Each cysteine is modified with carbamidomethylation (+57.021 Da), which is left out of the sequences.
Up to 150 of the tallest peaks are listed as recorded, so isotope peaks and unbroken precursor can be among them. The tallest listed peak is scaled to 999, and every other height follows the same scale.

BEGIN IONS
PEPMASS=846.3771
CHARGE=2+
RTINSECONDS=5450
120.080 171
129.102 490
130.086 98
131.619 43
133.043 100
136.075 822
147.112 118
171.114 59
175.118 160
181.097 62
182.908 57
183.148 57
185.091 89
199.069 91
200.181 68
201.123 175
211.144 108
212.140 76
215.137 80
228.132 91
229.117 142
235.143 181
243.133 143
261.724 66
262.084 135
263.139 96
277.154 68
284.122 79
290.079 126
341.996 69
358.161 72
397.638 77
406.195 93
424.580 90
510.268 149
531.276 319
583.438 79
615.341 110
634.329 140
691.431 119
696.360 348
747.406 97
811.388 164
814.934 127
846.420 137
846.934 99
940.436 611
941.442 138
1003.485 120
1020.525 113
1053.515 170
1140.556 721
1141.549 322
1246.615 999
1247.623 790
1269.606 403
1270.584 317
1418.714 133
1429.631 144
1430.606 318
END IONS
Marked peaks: y1 at 175.118, y4 at 510.268, y6 at 696.360, y7 at 811.388, y7++ at 406.195, y8 at 940.436, y9 at 1053.515, y10 at 1140.556, y11 at 1269.606, y12 at 1429.631, b2 at 263.139, a2 at 235.143, SL internal at 201.123, LE-CO internal at 215.137, LE internal at 243.133, CE-CO internal at 262.084, CE internal at 290.079, LED internal at 358.161, immonium F at 120.080, immonium C(cam) at 133.043, immonium Y at 136.075, y8 isotope at 941.442
Candidate peptides:
  VYCESLEDSVSTFR - very likely
Mods: only the fixed ones
Elemental formula: C72H110N18O27S
Precursor error: -6.6 ppm
Bonds covered: 9 of 13
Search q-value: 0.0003
Neutral mass: 1690.740 Da
Stretches of unproven order: V1-Y2, S9-V10, S11-F13

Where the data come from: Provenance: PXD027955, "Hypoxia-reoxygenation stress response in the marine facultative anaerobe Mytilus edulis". Derived from Mytilus edulis. Peptides were produced with trypsin as the protease. Instrument = Q Exactive.